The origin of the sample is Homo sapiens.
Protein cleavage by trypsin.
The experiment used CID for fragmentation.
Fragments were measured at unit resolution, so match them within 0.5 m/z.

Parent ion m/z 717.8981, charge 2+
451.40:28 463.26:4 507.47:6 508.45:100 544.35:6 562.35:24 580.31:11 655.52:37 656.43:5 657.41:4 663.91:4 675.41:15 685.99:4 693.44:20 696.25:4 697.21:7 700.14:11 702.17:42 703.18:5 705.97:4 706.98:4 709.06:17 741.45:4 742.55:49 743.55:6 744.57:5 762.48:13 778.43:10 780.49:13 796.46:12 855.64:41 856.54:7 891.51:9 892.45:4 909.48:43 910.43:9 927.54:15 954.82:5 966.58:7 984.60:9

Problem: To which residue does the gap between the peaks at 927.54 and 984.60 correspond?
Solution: Observed difference: 57.06. Matching residue: glycine (G). Residue mass: 57.02.

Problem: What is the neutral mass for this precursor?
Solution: By the relation M = (m/z − 1.00728) × 2, M is 1433.782 Da.

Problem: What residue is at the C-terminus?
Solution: Lysine, written K.

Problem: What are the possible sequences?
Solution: SYETVLSFGK[+304.2071]
Certainty: 99%

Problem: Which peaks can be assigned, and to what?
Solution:
y1 451.40
b4-H2O 463.26
y2 508.45
b5-H2O 562.35
b5 580.31
y3 655.52
y3 isotope 656.43
b6-H2O 675.41
b6 693.44
prec-H2O++ 709.06
y4 742.55
y4 isotope 743.55
b7-H2O 762.48
b7 780.49
y5 855.64
y5 isotope 856.54
b8-H2O 909.48
b8-H2O isotope 910.43
b8 927.54
y6 954.82
b9-H2O 966.58
b9 984.60